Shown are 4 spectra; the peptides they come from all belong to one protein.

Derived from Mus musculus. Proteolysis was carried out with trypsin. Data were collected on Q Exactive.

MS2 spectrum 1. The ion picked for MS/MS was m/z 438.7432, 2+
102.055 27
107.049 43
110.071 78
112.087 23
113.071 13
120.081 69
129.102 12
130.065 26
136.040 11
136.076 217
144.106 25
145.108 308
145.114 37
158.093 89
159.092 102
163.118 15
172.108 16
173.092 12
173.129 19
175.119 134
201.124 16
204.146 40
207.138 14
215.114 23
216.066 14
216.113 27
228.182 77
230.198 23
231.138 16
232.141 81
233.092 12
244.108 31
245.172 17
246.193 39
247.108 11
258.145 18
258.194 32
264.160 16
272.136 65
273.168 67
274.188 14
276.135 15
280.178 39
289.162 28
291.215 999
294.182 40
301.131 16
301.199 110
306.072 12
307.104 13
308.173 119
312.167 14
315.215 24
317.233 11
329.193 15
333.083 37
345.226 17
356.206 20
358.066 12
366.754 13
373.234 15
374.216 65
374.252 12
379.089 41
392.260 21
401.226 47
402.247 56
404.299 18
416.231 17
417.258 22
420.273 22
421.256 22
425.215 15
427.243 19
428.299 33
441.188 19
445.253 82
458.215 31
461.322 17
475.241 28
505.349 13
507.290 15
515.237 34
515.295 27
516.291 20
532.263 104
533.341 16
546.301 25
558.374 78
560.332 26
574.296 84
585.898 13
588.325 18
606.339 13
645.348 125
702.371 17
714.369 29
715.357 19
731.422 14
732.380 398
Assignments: 175.119 y1, 289.162 y3, 475.241 y4, 532.263 y5, 232.141 b1, 345.226 b2, 402.247 b3, 588.325 b4, 645.348 b5, 702.371 b6, 158.093 y1-NH3, 215.114 y2-NH3, 272.136 y3-NH3, 458.215 y4-NH3, 515.237 y5-NH3, 204.146 a1, 317.233 a2, 374.252 a3, 560.332 a4, 112.087 imm(R-NH3), 159.092 imm(W), 145.108 intact tag
Suggested sequence: (itraq4)-SLGWGGR
Confidence: very strong, 99%
Not ruled out: n/a

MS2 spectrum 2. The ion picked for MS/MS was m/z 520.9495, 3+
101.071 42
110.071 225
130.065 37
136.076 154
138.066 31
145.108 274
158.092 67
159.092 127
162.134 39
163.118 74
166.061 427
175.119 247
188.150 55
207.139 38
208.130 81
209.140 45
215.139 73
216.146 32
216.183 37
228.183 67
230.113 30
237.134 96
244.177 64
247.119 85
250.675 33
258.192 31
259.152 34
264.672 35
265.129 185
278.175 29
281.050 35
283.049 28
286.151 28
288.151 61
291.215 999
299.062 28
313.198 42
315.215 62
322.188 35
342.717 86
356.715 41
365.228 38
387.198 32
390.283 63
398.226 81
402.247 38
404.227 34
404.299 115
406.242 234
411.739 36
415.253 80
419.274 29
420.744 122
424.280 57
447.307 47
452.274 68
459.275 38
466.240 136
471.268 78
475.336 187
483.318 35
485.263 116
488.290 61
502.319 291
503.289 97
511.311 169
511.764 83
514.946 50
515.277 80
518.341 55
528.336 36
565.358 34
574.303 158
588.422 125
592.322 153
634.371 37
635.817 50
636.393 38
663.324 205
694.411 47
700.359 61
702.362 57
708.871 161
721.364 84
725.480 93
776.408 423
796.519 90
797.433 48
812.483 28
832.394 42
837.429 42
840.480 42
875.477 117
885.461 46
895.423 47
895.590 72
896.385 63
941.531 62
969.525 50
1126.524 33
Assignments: 291.215 y1, 406.242 y2, 592.322 y3, 721.364 y4, 259.152 b1, 415.253 b2, 208.130 b2++, 528.336 b3, 264.672 b3++, 313.198 b4++, 356.715 b5++, 840.480 b6, 420.744 b6++, 969.525 b7, 485.263 b7++, 635.817 b9++, 288.151 y3-NH3++, 832.394 y5-NH3, 398.226 b2-NH3, 511.311 b3-NH3, 694.411 b5-H2O, 411.739 b6-H2O++, 812.483 a6, 941.531 a7, 514.946 precursor-H2O+++, 515.277 precursor-NH3+++, 101.071 imm(Q), 159.092 imm(W), 145.108 intact tag
Suggested sequence: (itraq4)-NRLPSQEWDK(itraq4)
Confidence: very strong, 99%
Not ruled out: n/a

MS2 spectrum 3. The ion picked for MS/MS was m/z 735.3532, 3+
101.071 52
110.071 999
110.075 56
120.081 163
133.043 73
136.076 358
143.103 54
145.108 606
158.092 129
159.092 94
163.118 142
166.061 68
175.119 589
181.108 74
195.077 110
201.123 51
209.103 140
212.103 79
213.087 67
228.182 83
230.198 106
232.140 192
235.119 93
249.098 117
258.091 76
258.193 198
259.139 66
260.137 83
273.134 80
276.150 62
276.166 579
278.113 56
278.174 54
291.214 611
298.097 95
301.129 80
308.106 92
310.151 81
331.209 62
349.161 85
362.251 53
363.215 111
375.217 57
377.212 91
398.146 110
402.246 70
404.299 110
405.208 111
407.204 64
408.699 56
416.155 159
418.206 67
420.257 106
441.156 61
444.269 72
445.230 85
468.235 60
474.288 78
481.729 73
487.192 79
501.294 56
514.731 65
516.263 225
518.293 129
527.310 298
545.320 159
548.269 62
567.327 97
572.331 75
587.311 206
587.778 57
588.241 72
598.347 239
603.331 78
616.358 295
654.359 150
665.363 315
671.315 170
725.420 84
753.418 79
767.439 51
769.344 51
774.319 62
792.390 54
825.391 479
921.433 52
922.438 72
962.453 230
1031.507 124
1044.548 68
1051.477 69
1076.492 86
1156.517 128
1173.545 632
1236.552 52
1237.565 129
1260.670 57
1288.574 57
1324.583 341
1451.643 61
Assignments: 175.119 y1, 276.166 y2, 405.208 y3, 518.293 y4, 665.363 y5, 825.391 y6, 962.453 y7, 481.729 y7++, 1076.492 y8, 1173.545 y9, 1288.574 y10, 1451.643 y11, 258.193 b1, 444.269 b2, 545.320 b3, 616.358 b4, 753.418 b5, 377.212 b5++, 1031.507 b7, 158.092 y1-NH3, 259.139 y2-NH3, 1156.517 y9-NH3, 527.310 b3-H2O, 598.347 b4-H2O, 230.198 a1, 725.420 a5, 181.108 internal AH-CO, 209.103 internal AH, 212.103 internal PN, 213.087 internal DP, 273.134 internal HY-CO, 298.097 internal HC(cam), 301.129 internal HY, 308.106 internal C(cam)F, 310.151 internal TAH, 349.161 internal PNH, 416.155 internal HYD, 487.192 internal AHYD, 769.344 internal PNHC(cam)FI, 110.071 imm(H), 120.081 imm(F), 133.043 imm(C(cam)), 136.076 imm(Y), 159.092 imm(W), 145.108 intact tag
Suggested sequence: (itraq4)-IWTAHYDPNHC(cam)FIETR
Confidence: very strong, 99%
Not ruled out: n/a

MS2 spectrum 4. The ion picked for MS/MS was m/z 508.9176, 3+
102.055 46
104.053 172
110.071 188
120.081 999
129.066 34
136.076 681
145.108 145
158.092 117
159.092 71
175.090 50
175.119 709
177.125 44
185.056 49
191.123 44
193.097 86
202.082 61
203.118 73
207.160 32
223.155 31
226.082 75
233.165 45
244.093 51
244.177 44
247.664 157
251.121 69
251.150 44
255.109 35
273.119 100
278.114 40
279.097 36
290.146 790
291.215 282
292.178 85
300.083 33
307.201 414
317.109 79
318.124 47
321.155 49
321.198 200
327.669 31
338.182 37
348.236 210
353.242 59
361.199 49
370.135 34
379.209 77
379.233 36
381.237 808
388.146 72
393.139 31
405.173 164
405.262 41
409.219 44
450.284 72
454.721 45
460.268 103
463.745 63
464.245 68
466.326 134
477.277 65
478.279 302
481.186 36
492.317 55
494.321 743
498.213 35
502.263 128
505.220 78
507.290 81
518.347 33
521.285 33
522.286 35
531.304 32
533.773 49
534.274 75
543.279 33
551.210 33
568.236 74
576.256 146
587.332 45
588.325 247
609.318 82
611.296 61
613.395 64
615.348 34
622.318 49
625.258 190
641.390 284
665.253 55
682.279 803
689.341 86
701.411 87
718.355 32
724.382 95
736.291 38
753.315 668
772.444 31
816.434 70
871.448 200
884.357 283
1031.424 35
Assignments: 175.119 y1, 290.146 y2, 405.173 y3, 568.236 y4, 625.258 y5, 682.279 y6, 753.315 y7, 884.357 y8, 1031.424 y9, 244.177 b1, 381.237 b2, 191.123 b2++, 494.321 b3, 247.664 b3++, 641.390 b4, 321.198 b4++, 158.092 y1-NH3, 273.119 y2-NH3, 388.146 y3-NH3, 551.210 y4-NH3, 665.253 y6-NH3, 736.291 y7-NH3, 353.242 a2, 466.326 a3, 613.395 a4, 129.066 internal AG, 223.155 internal HL-CO, 251.150 internal HL, 278.114 internal GGY, 279.097 internal YD, 393.139 internal GGYD, 104.053 imm(M), 110.071 imm(H), 120.081 imm(F), 136.076 imm(Y), 145.108 intact tag
Suggested sequence: (itraq4)-VHLFMAGGYDDR
Confidence: very strong, 99%
Not ruled out: n/a

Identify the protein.
Alpha-1,3/1,6-mannosyltransferase ALG2 (Alg2, Q9DBE8).

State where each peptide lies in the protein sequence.
IWTAHYDPNHCFIETR (49-64), SLGWGGR (78-84), NRLPSQEWDK (252-261), VHLFMAGGYDDR (262-273).

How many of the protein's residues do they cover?
They cover 45 of 415 residues (11%).